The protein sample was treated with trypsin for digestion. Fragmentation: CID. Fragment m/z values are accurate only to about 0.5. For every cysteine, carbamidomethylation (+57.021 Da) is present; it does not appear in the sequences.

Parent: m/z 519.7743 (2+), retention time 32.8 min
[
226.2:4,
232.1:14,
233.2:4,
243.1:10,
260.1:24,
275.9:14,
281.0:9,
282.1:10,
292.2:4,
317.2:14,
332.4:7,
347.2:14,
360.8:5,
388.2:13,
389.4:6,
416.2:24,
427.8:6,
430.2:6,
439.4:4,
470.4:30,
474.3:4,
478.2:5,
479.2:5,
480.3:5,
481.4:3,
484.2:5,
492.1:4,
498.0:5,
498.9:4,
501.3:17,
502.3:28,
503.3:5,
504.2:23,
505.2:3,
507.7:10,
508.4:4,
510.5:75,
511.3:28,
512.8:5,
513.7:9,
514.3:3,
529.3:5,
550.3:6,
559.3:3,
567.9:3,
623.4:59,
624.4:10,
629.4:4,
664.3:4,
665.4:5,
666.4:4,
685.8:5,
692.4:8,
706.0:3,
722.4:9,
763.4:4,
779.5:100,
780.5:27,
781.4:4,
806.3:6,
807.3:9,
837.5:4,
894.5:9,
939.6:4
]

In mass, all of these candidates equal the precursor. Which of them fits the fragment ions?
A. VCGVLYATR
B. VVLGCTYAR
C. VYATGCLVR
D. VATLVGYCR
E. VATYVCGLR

Option A. b and y ions that find a matching peak: 14 for A, 4 for B, 4 for C, 4 for D and 3 for E.

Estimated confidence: very high
Ions assigned:
232.1	a2
243.1	b2-17
260.1	b2
317.2	b3
347.2	y3
388.2	a4
416.2	b4
470.4	y8^2
501.3	a5
529.3	b5
623.4	y5
624.4	y5 13C
664.3	a6
692.4	b6
722.4	y6
763.4	b7
779.5	y7
780.5	y7 13C
939.6	y8